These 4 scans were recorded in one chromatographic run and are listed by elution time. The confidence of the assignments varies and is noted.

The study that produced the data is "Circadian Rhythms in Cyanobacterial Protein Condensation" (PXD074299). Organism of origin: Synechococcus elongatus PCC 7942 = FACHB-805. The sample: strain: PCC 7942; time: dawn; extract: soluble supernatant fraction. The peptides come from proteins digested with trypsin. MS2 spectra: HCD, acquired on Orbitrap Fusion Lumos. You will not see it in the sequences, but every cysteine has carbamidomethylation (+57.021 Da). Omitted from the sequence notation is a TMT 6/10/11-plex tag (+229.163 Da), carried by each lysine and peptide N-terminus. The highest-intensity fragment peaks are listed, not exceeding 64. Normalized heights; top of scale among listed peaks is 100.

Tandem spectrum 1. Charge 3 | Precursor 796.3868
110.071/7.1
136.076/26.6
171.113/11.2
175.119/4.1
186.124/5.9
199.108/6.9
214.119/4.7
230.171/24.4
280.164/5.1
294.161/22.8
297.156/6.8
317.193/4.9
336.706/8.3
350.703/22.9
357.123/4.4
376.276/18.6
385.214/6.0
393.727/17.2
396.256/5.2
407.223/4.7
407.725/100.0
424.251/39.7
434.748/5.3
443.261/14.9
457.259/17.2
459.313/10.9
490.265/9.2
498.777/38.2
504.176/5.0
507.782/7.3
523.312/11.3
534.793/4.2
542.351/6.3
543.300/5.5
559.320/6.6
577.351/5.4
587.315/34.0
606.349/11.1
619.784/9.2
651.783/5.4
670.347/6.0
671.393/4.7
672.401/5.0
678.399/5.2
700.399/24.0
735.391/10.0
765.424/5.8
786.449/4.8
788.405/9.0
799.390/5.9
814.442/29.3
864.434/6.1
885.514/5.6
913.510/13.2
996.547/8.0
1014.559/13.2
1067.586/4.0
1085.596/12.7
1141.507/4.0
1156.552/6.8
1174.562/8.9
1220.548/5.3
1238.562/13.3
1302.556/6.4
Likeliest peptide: GHYLNVTAP(ox)TCEEM(diox)MK
Est. probability: 45%
Close rivals: GHYLNVTAPTCEEM(diox)M(ox)K (40%)
The site of the modification is ambiguous.
Ions assigned, assuming the first: y1 (376.276) | y3 (670.347) | y4 (799.390) | y8 (1302.556) | y8²⁺ (651.783) | b2 (424.251) | b3 (587.315) | b3²⁺ (294.161) | b4 (700.399) | b4²⁺ (350.703) | b5 (814.442) | b5²⁺ (407.725) | b6 (913.510) | b6²⁺ (457.259) | b7 (1014.559) | b7²⁺ (507.782) | b8 (1085.596) | b8²⁺ (543.300) | b7-H2O (996.547) | b7-H2O²⁺ (498.777) | b8-H2O (1067.586) | b8-NH3²⁺ (534.793) | a2 (396.256) | a3 (559.320) | a4 (672.401) | a5 (786.449) | a6 (885.514) | int. NV-CO (186.124) | int. NV (214.119) | int. VTAP(ox) (385.214) | int. YLNV (490.265) | int. P(ox)TCE (504.176) | imm H (110.071) | imm Y (136.076) | intact tag (230.171)

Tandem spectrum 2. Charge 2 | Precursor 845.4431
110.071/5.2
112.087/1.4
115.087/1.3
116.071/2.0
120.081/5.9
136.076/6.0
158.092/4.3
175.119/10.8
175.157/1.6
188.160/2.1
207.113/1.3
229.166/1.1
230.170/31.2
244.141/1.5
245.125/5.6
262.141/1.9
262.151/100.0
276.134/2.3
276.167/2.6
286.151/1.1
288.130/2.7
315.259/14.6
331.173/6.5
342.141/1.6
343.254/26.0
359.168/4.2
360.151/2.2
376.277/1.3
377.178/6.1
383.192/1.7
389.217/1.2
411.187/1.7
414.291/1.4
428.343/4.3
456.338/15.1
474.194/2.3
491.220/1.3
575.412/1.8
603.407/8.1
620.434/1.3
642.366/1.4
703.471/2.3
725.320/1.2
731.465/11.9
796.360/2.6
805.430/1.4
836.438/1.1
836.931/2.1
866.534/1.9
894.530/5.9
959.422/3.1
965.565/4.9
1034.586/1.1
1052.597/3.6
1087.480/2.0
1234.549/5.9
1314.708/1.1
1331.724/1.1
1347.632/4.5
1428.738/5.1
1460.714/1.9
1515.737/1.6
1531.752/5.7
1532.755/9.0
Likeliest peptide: LIFQYASFNN(deam)SR
Est. probability: 99%
Close rivals: none
Ions assigned: y1 (175.119) | y2 (262.151) | y3 (377.178) | y4 (491.220) | y6 (725.320) | y7 (796.360) | y8 (959.422) | y9 (1087.480) | y10 (1234.549) | y11 (1347.632) | b1 (343.254) | b2 (456.338) | b3 (603.407) | b4 (731.465) | b5 (894.530) | b6 (965.565) | b7 (1052.597) | b10 (1428.738) | y1-NH3 (158.092) | y2-H2O (244.141) | y2-NH3 (245.125) | y3-H2O (359.168) | y3-NH3 (360.151) | y4-NH3 (474.194) | b7-H2O (1034.586) | a1 (315.259) | a2 (428.343) | a3 (575.412) | a4 (703.471) | a5 (866.534) | parent-H2O²⁺ (836.438) | parent-NH3²⁺ (836.931) | int. FQ (276.134) | int. IFQ (389.217) | imm R-NH3 (112.087) | imm F (120.081) | imm Y (136.076) | intact tag (230.170)

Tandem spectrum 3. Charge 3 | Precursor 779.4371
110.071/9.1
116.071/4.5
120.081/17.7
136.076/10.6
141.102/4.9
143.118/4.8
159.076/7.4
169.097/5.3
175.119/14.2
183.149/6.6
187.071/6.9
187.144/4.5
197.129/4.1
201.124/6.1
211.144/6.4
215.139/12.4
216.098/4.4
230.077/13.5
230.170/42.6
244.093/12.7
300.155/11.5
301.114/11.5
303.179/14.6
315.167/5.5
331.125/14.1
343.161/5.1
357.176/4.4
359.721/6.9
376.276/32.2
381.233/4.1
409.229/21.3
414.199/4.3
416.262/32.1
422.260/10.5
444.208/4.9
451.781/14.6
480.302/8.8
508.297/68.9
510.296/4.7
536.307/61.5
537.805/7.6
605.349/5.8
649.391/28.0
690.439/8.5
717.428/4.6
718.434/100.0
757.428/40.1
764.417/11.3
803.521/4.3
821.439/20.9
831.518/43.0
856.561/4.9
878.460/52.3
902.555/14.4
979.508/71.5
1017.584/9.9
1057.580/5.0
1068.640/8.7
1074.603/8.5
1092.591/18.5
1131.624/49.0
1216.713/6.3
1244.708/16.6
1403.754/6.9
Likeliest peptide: not identified

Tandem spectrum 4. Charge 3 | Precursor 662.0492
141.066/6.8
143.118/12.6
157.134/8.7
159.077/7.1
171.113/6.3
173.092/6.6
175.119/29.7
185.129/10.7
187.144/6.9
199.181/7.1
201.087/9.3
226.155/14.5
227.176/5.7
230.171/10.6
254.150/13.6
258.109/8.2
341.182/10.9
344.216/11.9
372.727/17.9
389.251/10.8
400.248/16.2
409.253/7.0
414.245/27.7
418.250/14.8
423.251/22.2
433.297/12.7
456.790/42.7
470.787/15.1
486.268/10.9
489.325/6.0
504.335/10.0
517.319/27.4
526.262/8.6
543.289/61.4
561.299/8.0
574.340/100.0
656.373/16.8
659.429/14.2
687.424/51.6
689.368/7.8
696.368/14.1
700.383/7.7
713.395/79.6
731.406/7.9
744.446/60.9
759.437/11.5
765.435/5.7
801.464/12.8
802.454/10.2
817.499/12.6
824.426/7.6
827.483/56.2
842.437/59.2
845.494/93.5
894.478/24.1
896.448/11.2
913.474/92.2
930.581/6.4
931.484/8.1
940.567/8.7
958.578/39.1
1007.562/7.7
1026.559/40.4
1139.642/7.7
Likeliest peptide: no peptide assigned